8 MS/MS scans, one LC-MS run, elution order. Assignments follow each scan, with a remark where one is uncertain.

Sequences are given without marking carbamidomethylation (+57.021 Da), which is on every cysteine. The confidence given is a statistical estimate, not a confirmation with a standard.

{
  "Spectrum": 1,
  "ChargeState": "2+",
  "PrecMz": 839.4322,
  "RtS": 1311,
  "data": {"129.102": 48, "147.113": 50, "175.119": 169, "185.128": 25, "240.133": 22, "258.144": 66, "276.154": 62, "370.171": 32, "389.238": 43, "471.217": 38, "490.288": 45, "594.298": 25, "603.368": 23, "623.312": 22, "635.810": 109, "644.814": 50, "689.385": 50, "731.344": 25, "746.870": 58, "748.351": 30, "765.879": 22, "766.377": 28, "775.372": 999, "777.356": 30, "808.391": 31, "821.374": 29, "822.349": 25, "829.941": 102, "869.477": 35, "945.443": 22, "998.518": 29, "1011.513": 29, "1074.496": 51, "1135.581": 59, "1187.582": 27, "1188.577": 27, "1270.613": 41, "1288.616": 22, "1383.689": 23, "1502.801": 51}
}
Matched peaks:
y1+ 147.113
y2+ 276.154
y3+ 389.238
y4+ 490.288
y5+ 603.368
y7+ 869.477
y8+ 998.518
y9+ 1135.581
y12++ 746.870
b2+ 185.128
b7+ 808.391
b8+ 945.443
b9+ 1074.496
b10+ 1187.582
b10++ 594.298
b11+ 1288.616
b11++ 644.814
b13++ 765.879
y1-H2O+ 129.102
y2-H2O+ 258.144
y10-H2O++ 623.312
b11-H2O+ 1270.613
b11-H2O++ 635.810
b12-H2O+ 1383.689
precursor-H2O++ 829.941
b13++ isotope 766.377
b10+ isotope 1188.577
Peptide matches:
1. LATQQHEHELTIEK isolated at M+1	99%
Explained intensity: 43%; Bonds covered: 10 of 13; Observed mass: 1676.850 Da (M+1 peak)

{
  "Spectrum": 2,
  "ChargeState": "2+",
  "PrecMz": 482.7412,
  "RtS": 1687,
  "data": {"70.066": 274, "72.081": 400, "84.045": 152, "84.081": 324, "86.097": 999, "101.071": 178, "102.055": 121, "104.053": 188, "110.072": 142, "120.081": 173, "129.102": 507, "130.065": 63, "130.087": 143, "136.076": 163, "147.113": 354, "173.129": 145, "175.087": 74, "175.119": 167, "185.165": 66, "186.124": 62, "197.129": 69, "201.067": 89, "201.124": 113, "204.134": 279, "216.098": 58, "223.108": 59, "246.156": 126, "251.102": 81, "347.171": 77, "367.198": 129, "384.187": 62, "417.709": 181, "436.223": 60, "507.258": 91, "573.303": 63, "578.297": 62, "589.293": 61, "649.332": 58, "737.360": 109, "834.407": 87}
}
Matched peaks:
y1+ 147.113
y3+ 436.223
y4+ 507.258
b2+ 201.124
y1-H2O+ 129.102
y1-NH3+ 130.087
y2-H2O+ 347.171
a2+ 173.129
E-H2O immonium 84.045
K-NH3 immonium 84.081
L/I immonium 86.097
Q immonium 101.071
E immonium 102.055
Peptide matches:
1. LSQEAAW(diox)K	75%
2. anything else	25%
Observed mass: 963.468 Da

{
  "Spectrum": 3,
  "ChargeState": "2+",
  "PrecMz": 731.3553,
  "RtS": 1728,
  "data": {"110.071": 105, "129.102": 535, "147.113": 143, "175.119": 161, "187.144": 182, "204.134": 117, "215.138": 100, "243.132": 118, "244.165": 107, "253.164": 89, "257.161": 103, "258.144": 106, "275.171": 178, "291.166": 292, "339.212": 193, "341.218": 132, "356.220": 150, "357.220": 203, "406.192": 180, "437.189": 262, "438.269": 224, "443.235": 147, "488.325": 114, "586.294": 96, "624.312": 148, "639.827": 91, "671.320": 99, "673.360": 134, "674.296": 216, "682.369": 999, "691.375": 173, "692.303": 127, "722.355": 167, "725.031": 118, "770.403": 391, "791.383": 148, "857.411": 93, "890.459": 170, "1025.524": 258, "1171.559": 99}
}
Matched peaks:
y1+ 147.113
y2+ 204.134
y3+ 291.166
y4+ 406.192
y8+ 770.403
y11+ 1025.524
b3+ 437.189
y1-H2O+ 129.102
b2-NH3+ 253.164
b3-H3PO4+ 339.212
b6-H2O+ 674.296
precursor-H3PO4++ 682.369
precursor-H2O++ 722.355
Peptide matches:
1. LRS(ph)PSAPGPIDSGK	98%
Explained intensity: 51%; Bonds covered: 6 of 13; Observed mass: 1460.696 Da

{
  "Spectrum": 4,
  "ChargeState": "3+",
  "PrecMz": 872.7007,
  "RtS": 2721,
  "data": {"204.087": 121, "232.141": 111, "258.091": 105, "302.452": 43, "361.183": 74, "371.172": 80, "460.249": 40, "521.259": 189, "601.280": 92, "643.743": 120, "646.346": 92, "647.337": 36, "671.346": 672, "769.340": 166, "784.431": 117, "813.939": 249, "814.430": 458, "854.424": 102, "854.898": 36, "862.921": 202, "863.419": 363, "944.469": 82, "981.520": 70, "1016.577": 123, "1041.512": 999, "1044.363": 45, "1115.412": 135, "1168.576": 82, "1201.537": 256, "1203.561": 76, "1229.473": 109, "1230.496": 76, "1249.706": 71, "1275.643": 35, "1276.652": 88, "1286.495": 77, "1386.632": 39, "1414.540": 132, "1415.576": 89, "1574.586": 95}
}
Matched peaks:
y2+ 232.141
y3+ 361.183
y4+ 460.249
y6+ 671.346
y7+ 784.431
y8+ 944.469
y9+ 1041.512
y9++ 521.259
y10+ 1201.537
y10++ 601.280
y12+ 1386.632
b7+ 769.340
b10+ 1115.412
b11+ 1229.473
b12+ 1286.495
b12++ 643.743
b13+ 1414.540
b14+ 1574.586
internal CP 258.091
internal PCL 371.172
Peptide matches:
1. IGSHDMQCDANGQCPCLPNVEGR isolated at M+1	99%
Explained intensity: 60%; Bonds covered: 12 of 22; Observed mass: 2615.080 Da (M+1 peak)

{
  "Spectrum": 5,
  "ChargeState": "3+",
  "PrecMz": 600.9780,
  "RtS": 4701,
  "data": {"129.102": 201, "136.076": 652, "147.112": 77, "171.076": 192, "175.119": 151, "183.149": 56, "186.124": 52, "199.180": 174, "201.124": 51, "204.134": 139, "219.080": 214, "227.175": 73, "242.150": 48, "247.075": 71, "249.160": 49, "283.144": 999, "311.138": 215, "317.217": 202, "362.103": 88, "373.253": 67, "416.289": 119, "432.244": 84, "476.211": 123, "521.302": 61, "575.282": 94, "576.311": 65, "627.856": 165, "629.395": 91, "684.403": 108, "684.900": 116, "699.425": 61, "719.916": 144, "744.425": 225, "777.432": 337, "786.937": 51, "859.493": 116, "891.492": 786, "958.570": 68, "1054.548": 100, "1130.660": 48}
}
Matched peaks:
y1+ 175.119
y6+ 699.425
y8++ 521.302
y10++ 627.856
y11++ 684.403
y12++ 719.916
y13++ 777.432
b2+ 247.075
b3+ 362.103
y3-H2O++ 186.124
a2+ 219.080
y11++ isotope 684.900
Peptide matches:
1. DMDALNVWRPNVLTR isolated at M+1	99%
Explained intensity: 23%; Bonds covered: 7 of 14; Observed mass: 1799.912 Da (M+1 peak)

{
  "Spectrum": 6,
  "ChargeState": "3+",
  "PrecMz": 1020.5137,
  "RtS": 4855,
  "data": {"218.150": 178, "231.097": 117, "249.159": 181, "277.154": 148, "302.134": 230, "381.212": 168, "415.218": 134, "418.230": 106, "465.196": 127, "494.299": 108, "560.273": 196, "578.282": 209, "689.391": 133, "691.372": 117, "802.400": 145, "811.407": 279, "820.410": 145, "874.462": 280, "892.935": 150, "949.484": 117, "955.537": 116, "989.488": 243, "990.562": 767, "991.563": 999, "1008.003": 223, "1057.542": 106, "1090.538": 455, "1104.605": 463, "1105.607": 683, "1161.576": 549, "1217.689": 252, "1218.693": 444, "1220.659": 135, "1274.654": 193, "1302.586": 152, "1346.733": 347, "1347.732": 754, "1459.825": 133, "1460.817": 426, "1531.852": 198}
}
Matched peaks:
y2+ 218.150
y4+ 418.230
y9+ 874.462
y10+ 989.488
y11+ 1090.538
y12+ 1161.576
y13+ 1274.654
b14++ 811.407
b15++ 892.935
b16++ 949.484
b14-H2O++ 802.400
internal TEA 302.134
internal LTEA 415.218
Peptide matches:
1. VLDKIHEQLTEAEDYLATDGQSALAEAK isolated at M+1	90%
Explained intensity: 28%; Bonds covered: 8 of 27; Observed mass: 3058.519 Da (M+1 peak)

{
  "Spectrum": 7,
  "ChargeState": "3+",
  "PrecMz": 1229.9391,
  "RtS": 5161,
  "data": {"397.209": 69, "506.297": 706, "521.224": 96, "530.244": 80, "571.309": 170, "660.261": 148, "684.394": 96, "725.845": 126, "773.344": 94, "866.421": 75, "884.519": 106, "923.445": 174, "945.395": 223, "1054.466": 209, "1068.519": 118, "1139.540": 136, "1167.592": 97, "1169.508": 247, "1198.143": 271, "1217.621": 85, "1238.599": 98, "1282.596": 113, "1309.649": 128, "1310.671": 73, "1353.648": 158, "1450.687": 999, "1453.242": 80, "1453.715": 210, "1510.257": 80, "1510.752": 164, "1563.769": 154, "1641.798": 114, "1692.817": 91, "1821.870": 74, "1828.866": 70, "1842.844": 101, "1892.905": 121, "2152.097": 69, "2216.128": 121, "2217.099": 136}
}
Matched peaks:
y4+ 506.297
y8+ 866.421
y9+ 923.445
y11+ 1169.508
y12+ 1282.596
y13+ 1353.648
y14+ 1450.687
y14++ 725.845
y15+ 1563.769
y16+ 1692.817
y17+ 1821.870
y18+ 1892.905
y22++ 1167.592
y28++ 1453.242
y29++ 1510.752
y31++ 1641.798
b4+ 521.224
y21-NH3+ 2216.128
internal PALD 397.209
Peptide matches:
1. LEYDFN(deam)SNSLAVTVIKAEELPALDMGGTSDPYVK	65%
2. LEYDFNSN(deam)SLAVTVIKAEELPALDMGGTSDPYVK	15%
3. LEYDFNSNSLAVTVIKAEELPALDMGGTSDPYVK isolated at M+1	5%
Observed mass: 3686.795 Da

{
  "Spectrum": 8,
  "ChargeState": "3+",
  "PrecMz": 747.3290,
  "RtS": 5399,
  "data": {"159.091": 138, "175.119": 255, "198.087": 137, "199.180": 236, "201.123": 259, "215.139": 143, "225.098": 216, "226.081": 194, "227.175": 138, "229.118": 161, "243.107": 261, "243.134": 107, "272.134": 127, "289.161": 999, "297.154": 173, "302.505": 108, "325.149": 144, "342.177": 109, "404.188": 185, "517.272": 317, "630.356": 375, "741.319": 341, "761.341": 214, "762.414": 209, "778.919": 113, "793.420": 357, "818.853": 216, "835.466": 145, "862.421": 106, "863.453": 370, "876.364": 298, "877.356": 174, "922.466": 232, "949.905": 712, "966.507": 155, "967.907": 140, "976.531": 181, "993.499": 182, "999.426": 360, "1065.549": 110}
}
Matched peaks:
y1+ 175.119
y2+ 289.161
y3+ 404.188
y4+ 517.272
y5+ 630.356
y6+ 793.420
y7+ 922.466
y8+ 993.499
y13++ 818.853
y14++ 876.364
y15++ 949.905
y16++ 999.426
b2+ 243.107
b3+ 342.177
y2-NH3+ 272.134
b2-H2O+ 225.098
b2-NH3+ 226.081
b3-NH3+ 325.149
precursor-H2O+++ 741.319
internal LI-CO 199.180
internal ID-CO 201.123
internal LI 227.175
internal ID 229.118
Peptide matches:
1. QNVFDDFQCAAEYLIDNR and a sodium ion in place of a proton (+21.982 Da), position not fixed by the fragments	90%
Observed mass: 2238.965 Da

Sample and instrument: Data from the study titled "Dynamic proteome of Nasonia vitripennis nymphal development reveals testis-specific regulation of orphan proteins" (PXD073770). This one is from Nasonia vitripennis. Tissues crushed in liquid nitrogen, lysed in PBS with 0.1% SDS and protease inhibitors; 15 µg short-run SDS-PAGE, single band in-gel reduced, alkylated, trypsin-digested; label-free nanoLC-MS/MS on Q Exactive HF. Protease used: trypsin. Data were collected on Q Exactive HF.